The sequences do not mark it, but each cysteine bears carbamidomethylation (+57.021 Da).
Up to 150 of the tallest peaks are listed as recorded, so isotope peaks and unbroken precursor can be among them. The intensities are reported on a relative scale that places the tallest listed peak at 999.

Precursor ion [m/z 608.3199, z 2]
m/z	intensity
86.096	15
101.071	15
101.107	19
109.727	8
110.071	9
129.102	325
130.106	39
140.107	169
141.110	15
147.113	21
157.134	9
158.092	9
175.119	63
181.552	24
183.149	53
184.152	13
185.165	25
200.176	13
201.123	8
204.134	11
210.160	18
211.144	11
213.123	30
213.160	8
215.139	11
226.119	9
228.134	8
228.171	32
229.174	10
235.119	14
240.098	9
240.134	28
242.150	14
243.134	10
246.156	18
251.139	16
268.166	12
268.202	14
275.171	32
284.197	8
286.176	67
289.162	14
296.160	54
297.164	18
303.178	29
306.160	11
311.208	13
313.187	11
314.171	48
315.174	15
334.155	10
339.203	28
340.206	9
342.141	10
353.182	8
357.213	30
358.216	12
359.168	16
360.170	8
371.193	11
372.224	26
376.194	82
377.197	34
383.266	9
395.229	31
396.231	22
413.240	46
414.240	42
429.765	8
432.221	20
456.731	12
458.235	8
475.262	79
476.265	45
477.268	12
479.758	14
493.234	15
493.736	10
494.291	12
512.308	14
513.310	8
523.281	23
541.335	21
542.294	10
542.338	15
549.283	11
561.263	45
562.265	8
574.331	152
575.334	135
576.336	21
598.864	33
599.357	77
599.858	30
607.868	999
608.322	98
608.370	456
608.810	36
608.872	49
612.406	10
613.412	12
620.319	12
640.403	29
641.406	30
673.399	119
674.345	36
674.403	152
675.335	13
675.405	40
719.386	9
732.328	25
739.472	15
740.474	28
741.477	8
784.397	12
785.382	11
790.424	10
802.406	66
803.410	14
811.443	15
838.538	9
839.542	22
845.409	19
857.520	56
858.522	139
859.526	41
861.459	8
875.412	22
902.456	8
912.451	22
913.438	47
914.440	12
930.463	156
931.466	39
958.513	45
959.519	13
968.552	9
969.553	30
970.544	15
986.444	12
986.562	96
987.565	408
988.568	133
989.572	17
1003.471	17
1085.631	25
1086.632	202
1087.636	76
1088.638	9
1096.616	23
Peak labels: 86.10 imm(L/I), 101.07 imm(Q), 158.09 y1-NH3, 175.12 y1, 268.17 b2-H2O, 286.18 b2, 303.18 y2, 432.22 y3, 456.73 y7-H2O^2, 542.29 b4, 549.28 y8-NH3^2, 561.26 y4, 562.27 y4 13C, 608.32 parent^2, 674.35 y5, 784.40 y6-H2O, 785.38 y6-NH3, 802.41 y6, 803.41 y6 13C, 912.45 y7-H2O, 913.44 y7-NH3, 914.44 y7-NH3 13C, 930.46 y7, 931.47 y7 13C
ID: TK(+56.03)QQIEEQR
Confidence in the match: good
Runners-up: none close
PTMs: propionylation on K2
Monoisotopic mass: 1214.6255 Da
Mass error: -0.2 ppm
Share of listed intensity explained: 12%
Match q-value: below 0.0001
From protein: Flotillin-1 (FLOT1, O75955)
Residues: 245-253
Observed mass: 1214.625 Da

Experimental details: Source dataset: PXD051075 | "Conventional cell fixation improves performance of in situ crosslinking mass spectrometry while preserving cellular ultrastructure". Species in the dataset: Escherichia coli and Homo sapiens. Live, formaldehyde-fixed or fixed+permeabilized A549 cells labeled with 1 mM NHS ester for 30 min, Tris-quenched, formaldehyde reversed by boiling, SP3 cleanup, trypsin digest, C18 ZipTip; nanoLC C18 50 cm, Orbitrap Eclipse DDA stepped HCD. Conditions of this sample: strain: A549; material: cells; treatment: 4% formaldehyde fixation; dose: 1 mM labeling reagent; time: 30 min labeling; medium: Ham's F-12K with 10% FBS. The digest was prepared with trypsin. Tandem mass spectra were obtained on Orbitrap Eclipse by means of HCD fragmentation.